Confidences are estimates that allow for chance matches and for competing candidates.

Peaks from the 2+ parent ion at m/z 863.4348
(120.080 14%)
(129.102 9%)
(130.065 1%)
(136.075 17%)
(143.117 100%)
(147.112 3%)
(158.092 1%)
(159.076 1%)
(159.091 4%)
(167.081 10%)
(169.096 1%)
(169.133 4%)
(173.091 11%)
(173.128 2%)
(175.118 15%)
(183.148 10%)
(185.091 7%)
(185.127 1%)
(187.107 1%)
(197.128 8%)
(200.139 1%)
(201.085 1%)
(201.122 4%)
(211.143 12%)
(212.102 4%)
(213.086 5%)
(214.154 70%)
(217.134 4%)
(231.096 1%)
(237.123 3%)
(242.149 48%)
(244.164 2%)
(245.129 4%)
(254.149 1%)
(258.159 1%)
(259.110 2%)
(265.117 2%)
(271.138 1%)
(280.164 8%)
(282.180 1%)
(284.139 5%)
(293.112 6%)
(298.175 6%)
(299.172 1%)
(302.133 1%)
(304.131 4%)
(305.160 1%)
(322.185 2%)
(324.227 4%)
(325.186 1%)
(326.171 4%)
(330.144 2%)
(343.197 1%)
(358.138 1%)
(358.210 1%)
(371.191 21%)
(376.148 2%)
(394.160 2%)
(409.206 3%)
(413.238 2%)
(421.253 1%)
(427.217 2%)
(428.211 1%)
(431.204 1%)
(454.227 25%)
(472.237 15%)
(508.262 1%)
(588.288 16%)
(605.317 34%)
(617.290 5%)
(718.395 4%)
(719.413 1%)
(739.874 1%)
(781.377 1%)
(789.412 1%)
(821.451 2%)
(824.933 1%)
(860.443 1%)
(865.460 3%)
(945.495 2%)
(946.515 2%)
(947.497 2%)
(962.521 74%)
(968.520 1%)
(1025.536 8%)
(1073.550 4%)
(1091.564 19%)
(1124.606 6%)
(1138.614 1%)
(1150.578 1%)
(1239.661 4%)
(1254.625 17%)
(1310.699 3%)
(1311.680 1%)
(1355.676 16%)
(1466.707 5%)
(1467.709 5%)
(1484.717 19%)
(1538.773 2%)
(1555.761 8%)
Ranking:
1. [Carbamidomethyl]-LAETYEPFLPWFR (85%)
Share of listed intensity explained: 82% | Backbone bonds with an ion: 12 of 12 | Protein match: Protein fucoxanthin chlorophyll a/c protein (PTTT1_LOCUS15975, A0A8J9X5E0) | Location: 55-67 | Species: Phaeodactylum tricornutum | Measured neutral mass: 1724.855 Da | Order taken from the database: none
Fragment assignments: 175.12 (y1); 322.19 (y2); 508.26 (y3); 605.32 (y4); 718.40 (y5); 865.46 (y6); 962.52 (y7); 1091.56 (y8); 1254.63 (y9); 1355.68 (y10); 1484.72 (y11); 1555.76 (y12); 242.15 (b2); 371.19 (b3); 472.24 (b4); 158.09 (y1-NH3); 305.16 (y2-NH3); 588.29 (y4-NH3); 945.50 (y7-NH3); 1073.55 (y8-H2O); 1466.71 (y11-H2O); 1467.71 (y11-NH3); 454.23 (b4-H2O); 617.29 (b5-H2O); 143.12 (a1); 214.15 (a2); 343.20 (a3); 173.09 (int(AE-CO)); 183.15 (int(LP-CO)); 201.09 (int(AE)); 211.14 (int(LP)); 213.09 (int(ET-H2O)); 217.13 (int(PF-CO)); 231.10 (int(ET)); 237.12 (int(TY-CO)); 245.13 (int(PF)); 265.12 (int(TY)); 284.14 (int(PW)); 293.11 (int(YE)); 302.13 (int(AET)); 358.21 (int(PFL)); 376.15 (int(ETY-H2O)); 394.16 (int(ETY)); 431.20 (int(PWF)); 120.08 (Imm-F); 136.08 (Imm-Y); 159.09 (Imm-W)

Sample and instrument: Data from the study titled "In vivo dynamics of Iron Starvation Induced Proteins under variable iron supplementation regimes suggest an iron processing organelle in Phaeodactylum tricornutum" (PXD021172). The sample comes from Phaeodactylum tricornutum. Sample conditions: material: cells. The peptides come from proteins digested with trypsin. The instrument in this experiment was Q Exactive Plus.